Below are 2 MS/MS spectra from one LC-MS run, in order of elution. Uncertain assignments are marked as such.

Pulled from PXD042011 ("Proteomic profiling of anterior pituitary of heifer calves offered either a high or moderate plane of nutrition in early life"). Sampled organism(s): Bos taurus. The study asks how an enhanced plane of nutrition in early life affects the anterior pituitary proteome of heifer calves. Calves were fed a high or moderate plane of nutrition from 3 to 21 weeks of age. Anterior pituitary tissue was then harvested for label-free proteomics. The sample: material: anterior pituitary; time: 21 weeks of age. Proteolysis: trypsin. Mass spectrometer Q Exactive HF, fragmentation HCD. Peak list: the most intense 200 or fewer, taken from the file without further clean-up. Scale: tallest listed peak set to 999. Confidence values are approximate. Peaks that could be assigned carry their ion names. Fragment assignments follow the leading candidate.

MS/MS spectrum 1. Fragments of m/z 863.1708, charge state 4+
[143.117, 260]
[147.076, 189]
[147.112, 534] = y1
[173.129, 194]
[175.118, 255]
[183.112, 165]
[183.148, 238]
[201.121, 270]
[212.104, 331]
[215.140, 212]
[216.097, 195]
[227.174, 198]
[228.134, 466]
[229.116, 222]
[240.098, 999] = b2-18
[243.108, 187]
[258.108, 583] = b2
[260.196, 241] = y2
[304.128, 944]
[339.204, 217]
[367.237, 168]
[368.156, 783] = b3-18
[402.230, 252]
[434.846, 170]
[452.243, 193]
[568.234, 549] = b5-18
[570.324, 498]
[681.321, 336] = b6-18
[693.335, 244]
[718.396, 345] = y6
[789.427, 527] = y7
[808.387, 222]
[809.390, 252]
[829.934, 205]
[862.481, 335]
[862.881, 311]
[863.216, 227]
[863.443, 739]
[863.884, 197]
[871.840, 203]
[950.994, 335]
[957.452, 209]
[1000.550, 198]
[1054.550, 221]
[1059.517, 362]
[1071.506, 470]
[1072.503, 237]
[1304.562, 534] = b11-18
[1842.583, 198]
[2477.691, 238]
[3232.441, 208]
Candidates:
1. EQQEAIEHIDEVQNEIDRLNEQASEEILK [60%]

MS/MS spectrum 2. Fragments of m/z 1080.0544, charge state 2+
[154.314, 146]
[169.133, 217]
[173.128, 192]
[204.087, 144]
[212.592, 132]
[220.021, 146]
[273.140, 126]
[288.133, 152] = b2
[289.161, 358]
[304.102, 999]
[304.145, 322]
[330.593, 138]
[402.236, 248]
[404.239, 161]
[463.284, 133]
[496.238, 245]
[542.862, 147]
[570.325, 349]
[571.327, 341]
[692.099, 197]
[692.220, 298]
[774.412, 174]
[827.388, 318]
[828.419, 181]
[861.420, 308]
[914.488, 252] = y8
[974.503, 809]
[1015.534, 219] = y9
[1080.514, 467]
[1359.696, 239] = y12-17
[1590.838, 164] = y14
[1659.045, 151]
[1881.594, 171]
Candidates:
1. WTPSPVDFTITPDTLQNVK [60%]